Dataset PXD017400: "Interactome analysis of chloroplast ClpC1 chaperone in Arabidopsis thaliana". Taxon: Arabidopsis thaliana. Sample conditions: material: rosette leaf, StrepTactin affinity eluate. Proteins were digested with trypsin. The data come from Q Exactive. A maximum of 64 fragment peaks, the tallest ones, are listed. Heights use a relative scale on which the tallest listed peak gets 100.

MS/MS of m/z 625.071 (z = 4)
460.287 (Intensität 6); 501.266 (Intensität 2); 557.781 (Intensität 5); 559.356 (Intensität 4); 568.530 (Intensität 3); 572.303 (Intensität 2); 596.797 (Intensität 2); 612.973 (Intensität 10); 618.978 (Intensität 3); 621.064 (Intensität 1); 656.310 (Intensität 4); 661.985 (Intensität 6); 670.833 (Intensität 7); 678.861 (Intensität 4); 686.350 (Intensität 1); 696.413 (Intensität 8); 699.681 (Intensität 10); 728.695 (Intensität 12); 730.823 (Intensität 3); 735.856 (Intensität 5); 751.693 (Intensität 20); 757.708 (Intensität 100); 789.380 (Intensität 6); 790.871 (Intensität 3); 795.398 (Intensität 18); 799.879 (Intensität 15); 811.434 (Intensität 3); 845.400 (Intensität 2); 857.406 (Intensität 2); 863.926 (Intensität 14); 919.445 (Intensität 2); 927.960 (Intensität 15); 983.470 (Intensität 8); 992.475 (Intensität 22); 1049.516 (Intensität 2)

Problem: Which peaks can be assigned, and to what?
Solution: 460.29 -> y4 | 559.36 -> y5 +V | 696.41 -> y6 +H | 811.43 -> y7 +D | 670.83 -> y12^2 | 799.88 -> y14^2 +EE | 863.93 -> y15^2 +K | 927.96 -> y16^2 +Q | 618.98 -> y16^3 | 992.48 -> y17^2 +E | 661.99 -> y17^3 | 699.68 -> y18^3 +I | 728.70 -> y19^3 +S | 757.71 -> y20^3 +S | 568.53 -> y20^4 | 795.40 -> y21^3 +I | 596.80 -> y21^4 | 790.87 -> y14-H2O^2 | 919.45 -> y16-NH3^2 | 983.47 -> y17-H2O^2

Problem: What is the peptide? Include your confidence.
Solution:
  IISSIEQKEESRGNDDHVTAIR - 99%